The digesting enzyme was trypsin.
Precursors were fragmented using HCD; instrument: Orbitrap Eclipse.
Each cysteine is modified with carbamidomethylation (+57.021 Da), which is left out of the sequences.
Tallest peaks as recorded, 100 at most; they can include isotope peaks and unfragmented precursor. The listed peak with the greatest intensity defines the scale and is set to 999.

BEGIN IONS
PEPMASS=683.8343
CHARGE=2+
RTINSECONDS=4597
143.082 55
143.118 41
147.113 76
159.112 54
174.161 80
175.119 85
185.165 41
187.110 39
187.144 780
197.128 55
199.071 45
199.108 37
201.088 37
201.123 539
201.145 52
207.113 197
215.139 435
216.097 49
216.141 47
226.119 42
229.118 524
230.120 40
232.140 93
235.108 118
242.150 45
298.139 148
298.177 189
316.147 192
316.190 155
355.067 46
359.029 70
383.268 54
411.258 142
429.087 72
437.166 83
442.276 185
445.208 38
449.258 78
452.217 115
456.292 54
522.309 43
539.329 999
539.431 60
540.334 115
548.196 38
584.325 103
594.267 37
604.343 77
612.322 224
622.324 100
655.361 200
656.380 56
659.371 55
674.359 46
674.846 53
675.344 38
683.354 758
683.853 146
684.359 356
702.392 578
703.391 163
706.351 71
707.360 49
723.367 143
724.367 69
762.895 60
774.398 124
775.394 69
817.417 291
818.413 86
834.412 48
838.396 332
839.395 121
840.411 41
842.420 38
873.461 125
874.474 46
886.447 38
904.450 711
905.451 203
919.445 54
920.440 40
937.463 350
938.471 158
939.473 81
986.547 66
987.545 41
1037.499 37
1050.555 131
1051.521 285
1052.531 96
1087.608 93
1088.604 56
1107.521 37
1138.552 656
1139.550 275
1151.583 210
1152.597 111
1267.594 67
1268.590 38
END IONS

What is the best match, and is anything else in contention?
VESFSDYPPLGR
Conf.: 99%

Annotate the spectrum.
y1 = 175.119 | y2 = 232.140 | y4 = 442.276 | y5 = 539.329 | y6 = 702.392 | y7 = 817.417 | y8 = 904.450 | y9 = 1051.521 | y10 = 1138.552 | y11 = 1267.594 | b2 = 229.118 | b3 = 316.147 | y8-H2O = 886.447 | b3-H2O = 298.139 | b4-H2O = 445.208 | a2 = 201.123 | internal SF-CO = 207.113 | internal SF = 235.108 | internal SFSD = 437.166 | b2 iso1 = 230.120 | y5 iso1 = 540.334 | y6 iso1 = 703.391 | y7 iso1 = 818.413 | y8 iso1 = 905.451 | y9 iso1 = 1052.531 | y10 iso1 = 1139.550 | y11 iso1 = 1268.590